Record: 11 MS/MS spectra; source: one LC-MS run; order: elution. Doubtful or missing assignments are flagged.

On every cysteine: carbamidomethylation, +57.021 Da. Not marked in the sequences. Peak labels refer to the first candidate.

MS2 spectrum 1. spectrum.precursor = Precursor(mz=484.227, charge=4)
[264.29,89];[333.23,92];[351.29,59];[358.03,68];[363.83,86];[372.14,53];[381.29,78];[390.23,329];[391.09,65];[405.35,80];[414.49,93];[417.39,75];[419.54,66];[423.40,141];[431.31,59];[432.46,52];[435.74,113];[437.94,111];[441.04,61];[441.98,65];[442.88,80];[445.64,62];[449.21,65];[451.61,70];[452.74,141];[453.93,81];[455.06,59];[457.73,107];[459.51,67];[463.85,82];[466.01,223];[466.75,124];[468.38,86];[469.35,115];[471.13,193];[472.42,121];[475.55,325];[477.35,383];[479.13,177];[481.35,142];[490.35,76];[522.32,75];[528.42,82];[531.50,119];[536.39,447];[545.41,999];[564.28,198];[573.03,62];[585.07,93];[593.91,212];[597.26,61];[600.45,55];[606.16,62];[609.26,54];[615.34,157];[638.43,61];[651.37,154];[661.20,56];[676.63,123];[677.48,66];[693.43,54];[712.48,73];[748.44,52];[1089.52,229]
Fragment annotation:
333.23: y3
390.23: y4
477.35: y5
564.28: y6
651.37: y7
748.44: y8
423.40: y9++
442.88: y14+++
522.32: b5
609.26: b6
437.94: b9++
481.35: b10++
1089.52: b11
545.41: b11++
593.91: b12++
457.73: b14+++
372.14: y4-H2O
472.42: b10-H2O++
536.39: b11-H2O++
391.09: y4 M+1
Putative IDs: {"AGQHQSAGHSQPPSSSGSAR": "99%"}
Explained intensity: 50%
Cleavages seen: 11 of 19
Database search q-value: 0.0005
From protein: 5'-nucleotidase domain-containing protein 2 (NT5DC2, A0ABM5FKD5)
Residues: 59-78

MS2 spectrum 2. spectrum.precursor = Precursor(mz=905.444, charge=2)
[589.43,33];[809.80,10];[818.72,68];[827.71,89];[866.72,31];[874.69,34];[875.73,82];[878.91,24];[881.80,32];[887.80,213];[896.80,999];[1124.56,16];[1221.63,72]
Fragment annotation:
589.43: y5
1221.63: b13
818.72: b17++
896.80: precursor-H2O++
Putative IDs: {"SRTASLSSATSGDGNRSR": "60%"}

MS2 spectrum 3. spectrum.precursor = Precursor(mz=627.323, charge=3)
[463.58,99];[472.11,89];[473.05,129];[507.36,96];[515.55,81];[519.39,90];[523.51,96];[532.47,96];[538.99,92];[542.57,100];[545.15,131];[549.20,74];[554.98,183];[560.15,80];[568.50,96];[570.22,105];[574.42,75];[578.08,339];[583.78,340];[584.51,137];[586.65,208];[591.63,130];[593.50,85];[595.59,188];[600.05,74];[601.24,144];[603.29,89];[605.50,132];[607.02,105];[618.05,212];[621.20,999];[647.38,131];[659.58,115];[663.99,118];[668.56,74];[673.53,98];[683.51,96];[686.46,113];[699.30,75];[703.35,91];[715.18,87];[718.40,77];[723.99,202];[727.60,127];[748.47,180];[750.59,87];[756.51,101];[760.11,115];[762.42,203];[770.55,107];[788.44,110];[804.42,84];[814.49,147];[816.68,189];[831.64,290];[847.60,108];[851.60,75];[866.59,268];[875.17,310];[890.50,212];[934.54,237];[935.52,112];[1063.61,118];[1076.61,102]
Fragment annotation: no ion series assigned
Putative IDs: unknown

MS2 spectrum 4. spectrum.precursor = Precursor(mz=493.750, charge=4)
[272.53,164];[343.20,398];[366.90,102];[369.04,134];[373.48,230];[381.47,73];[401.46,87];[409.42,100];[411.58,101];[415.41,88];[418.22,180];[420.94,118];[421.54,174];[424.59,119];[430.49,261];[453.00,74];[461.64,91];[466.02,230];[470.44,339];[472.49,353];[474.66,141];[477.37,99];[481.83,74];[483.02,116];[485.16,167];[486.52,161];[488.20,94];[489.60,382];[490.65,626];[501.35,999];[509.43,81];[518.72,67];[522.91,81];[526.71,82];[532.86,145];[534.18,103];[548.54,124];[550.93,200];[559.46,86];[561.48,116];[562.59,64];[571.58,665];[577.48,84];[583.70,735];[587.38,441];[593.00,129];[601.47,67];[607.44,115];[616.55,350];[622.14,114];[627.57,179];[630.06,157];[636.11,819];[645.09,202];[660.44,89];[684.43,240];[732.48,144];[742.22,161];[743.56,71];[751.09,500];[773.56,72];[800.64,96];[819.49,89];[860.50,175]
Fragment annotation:
272.53: y2
373.48: y3
472.49: y4
587.38: y5
684.43: y6
601.47: b10++
645.09: b11++
751.09: b13++
501.35: b13+++
800.64: b14++
636.11: b11-H2O++
489.60: precursor-H2O++++
Putative IDs: {"CSERRRPATSSPDVTPR": "90%"}
Explained intensity: 34%
Cleavages seen: 6 of 16
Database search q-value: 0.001
From protein: MAP7 domain-containing protein 1 isoform X1 (MAP7D1, A0ABM5ET74)
Residues: 403-419

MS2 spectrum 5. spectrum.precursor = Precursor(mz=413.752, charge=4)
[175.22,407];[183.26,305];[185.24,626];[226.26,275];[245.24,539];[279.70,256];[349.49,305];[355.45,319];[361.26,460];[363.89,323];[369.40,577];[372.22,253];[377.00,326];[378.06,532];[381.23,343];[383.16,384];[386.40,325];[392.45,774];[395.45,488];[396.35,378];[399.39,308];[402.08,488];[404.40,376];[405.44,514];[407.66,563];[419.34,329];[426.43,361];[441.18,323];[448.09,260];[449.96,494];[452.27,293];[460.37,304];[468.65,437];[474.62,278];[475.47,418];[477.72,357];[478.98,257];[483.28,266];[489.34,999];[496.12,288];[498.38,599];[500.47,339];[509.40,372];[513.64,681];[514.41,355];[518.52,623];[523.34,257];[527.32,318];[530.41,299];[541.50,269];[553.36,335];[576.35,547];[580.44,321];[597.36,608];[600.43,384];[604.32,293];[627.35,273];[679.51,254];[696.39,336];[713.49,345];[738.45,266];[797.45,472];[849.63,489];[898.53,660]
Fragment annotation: no ion series assigned
Putative IDs: unknown

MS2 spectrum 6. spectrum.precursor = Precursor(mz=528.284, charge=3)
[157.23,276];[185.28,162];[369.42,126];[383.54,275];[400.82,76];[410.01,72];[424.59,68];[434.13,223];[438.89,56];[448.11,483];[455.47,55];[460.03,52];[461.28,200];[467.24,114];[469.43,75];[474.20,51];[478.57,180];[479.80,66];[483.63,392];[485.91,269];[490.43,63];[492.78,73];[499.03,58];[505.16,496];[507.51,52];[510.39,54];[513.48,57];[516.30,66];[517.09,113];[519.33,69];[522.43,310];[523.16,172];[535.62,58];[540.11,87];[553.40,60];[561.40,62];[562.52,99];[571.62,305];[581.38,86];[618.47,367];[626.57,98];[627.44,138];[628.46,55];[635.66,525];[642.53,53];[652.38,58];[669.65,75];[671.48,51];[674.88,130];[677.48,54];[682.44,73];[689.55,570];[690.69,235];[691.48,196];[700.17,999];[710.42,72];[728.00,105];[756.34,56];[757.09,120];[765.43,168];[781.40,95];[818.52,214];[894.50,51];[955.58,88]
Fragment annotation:
434.13: y3
505.16: y4
618.47: y5
689.55: y6
818.52: y7
410.01: y7++
955.58: y8
478.57: y8++
571.62: y10++
635.66: y11++
700.17: y12++
467.24: y12+++
185.28: b2
513.48: b5
765.43: b7
383.54: b7++
894.50: b8
448.11: b8++
483.63: b9++
540.11: b10++
671.48: y6-H2O
562.52: y10-H2O++
626.57: y11-H2O++
157.23: a2
522.43: precursor-H2O+++
690.69: y6 M+1
Putative IDs: {"ALEKADHEALAMRK": "99%"}
Explained intensity: 67%
Cleavages seen: 10 of 13
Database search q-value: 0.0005
From protein: Endoplasmic reticulum transmembrane protein (BCAP31, A0A6J0TJQ0)
Residues: 202-215

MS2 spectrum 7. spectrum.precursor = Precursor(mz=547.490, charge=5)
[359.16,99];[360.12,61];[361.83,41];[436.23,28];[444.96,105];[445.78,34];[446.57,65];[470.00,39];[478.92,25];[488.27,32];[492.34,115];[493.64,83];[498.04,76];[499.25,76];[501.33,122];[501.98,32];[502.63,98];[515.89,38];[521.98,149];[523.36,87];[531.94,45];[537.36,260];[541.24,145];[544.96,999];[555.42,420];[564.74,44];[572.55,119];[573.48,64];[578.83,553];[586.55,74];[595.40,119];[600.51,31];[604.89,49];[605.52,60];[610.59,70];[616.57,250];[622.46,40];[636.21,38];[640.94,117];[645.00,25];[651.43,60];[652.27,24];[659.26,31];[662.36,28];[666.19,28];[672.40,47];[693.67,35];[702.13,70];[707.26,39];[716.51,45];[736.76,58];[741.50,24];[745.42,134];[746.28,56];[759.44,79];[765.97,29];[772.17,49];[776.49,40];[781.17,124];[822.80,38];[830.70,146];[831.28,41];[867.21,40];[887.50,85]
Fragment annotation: no ion series assigned
Putative IDs: no confident match

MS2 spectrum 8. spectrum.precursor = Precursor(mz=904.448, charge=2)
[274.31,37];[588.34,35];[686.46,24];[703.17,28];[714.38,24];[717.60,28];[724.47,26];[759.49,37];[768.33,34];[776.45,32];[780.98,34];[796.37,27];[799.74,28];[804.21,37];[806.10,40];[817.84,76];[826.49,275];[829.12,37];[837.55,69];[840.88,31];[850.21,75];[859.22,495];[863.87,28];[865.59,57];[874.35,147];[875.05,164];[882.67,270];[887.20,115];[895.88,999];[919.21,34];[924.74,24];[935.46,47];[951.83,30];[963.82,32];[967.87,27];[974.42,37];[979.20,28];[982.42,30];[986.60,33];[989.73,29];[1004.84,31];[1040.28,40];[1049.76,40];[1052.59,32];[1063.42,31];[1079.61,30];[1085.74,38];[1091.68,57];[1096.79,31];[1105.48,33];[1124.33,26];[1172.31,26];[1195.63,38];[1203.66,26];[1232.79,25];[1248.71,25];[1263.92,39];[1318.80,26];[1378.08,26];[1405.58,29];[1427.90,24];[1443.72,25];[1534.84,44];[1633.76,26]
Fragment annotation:
588.34: y5
717.60: y6
935.46: b7
1091.68: b8
1633.76: b13
1085.74: y9-H2O
1232.79: y10-H2O
1203.66: b9-NH3
895.88: precursor-H2O++
Putative IDs: {"ICRQFTEREQGEVR": "99%"}
Explained intensity: 29%
Cleavages seen: 4 of 13
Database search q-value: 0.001
From protein: Ubiquitin carboxyl-terminal hydrolase (UCHL1, A0A6J0T016)
Residues: 201-214

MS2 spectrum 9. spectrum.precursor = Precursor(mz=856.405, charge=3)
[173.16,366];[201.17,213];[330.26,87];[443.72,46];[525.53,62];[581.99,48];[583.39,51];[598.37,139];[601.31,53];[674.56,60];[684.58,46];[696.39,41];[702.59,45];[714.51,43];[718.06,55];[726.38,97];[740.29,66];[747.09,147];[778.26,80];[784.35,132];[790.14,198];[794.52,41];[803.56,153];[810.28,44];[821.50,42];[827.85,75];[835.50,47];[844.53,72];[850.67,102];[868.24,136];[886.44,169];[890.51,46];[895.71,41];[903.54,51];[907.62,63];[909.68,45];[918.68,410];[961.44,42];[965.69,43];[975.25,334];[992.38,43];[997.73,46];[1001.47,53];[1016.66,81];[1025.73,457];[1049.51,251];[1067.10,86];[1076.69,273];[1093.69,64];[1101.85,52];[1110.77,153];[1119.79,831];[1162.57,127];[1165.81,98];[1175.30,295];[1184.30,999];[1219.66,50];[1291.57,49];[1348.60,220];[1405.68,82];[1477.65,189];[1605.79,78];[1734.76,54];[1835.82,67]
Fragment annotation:
598.37: y5
726.38: y6
886.44: y7
443.72: y7++
1049.51: y8
1162.57: y9
581.99: y9++
1291.57: y10
1348.60: y11
1477.65: y12
1605.79: y13
803.56: y13++
1734.76: y14
868.24: y14++
1835.82: y15
918.68: y15++
975.25: y16++
1025.73: y17++
718.06: y18+++
1119.79: y19++
747.09: y19+++
1184.30: y20++
790.14: y20+++
201.17: b2
330.26: b3
1219.66: b11
1405.68: b13
794.52: y13-H2O++
1016.66: y17-H2O++
1067.10: y18-H2O++
1110.77: y19-H2O++
714.51: b7-H2O
173.16: a2
1175.30: y20-H2O++ or b20++
850.67: precursor-H2O+++
Putative IDs: {"SLESTTLTEKEGEIYCKGCYAK": "99%"}
Explained intensity: 79%
Cleavages seen: 16 of 21
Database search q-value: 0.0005
From protein: Cysteine and glycine-rich protein 2 (CSRP2, A0A6J0UGQ3)
Residues: 152-173

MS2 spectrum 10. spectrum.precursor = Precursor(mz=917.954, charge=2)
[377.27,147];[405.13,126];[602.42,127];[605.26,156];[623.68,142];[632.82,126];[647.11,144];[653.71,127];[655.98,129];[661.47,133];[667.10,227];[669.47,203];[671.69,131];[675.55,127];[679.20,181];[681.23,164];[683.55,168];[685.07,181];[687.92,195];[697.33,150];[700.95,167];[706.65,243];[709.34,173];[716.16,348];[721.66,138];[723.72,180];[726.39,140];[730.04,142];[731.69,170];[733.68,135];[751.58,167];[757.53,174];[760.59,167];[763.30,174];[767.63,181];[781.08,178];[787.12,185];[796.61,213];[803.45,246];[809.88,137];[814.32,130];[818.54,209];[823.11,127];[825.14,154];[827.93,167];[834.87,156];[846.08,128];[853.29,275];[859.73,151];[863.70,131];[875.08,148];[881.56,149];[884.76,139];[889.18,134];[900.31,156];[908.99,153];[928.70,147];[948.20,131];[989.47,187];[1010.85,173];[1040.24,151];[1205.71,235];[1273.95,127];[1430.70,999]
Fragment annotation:
989.47: y9
1205.71: y11
1430.70: y13
716.16: y13++
405.13: b4
377.27: a4
602.42: a6
908.99: precursor-H2O++
Putative IDs: {"SPGYPQSEGLLGETMIR": "90%"}
Explained intensity: 20%
Cleavages seen: 3 of 16
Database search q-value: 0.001
From protein: Endophilin-A2 (SH3GL1, A0ABM5EM65)
Residues: 83-99

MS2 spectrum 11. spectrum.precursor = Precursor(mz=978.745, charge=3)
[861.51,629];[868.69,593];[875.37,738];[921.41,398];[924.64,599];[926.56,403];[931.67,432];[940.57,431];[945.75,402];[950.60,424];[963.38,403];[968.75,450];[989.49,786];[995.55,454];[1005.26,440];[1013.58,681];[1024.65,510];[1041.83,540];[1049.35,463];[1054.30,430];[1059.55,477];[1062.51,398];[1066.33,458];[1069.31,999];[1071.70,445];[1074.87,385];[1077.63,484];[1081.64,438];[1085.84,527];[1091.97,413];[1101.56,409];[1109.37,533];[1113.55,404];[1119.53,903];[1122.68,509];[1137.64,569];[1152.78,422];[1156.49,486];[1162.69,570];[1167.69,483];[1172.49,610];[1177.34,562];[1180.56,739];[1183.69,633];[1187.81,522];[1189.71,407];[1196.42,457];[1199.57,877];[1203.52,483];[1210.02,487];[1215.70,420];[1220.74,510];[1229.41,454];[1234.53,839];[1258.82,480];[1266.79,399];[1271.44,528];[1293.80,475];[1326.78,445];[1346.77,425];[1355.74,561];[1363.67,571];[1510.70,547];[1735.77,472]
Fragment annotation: no ion series assigned
Putative IDs: no reliable match

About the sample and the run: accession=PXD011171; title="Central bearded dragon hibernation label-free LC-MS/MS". The sample derives from Pogona vitticeps. Enzyme: trypsin. Instrument used: Orbitrap Fusion Lumos. Fragment m/z values are accurate only to about 0.5.